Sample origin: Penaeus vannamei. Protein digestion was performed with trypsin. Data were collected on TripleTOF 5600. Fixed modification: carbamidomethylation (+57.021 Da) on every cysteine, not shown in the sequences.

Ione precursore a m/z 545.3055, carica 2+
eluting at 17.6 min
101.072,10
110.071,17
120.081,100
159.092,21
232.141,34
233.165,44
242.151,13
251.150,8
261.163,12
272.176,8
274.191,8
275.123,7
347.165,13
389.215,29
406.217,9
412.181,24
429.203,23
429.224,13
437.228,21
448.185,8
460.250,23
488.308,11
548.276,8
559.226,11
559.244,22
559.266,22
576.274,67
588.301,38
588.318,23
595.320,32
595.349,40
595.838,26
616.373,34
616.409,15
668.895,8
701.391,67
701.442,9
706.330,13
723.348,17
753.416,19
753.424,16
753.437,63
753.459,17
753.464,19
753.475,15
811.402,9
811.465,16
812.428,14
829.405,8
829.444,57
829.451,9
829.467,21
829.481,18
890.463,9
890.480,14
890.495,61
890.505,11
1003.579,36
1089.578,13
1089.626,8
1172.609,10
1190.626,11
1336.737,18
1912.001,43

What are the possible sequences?
FLQIQIDGR [very high]

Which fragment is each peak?
imm. Q at 101.07, imm. F at 120.08, y2+ at 232.14, a2+ at 233.17, b2+ at 261.16, y3+ at 347.17, b3+ at 389.22, y7-H2O++ at 406.22, y4+ at 460.25, y5+ at 588.32, y6+ at 701.39, y7-NH3+ at 812.43, y7+ at 829.45

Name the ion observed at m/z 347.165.
Identity of m/z 347.165: y3+ - the last 3 residues (DGR), charge 1+.

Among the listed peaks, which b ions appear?
b2 and b3.

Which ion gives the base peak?
Ion imm. F is the peak at m/z 120.081: the immonium ion of phenylalanine.

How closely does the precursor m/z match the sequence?
By calculation the m/z is 545.3062, which means an error of -1.3 ppm.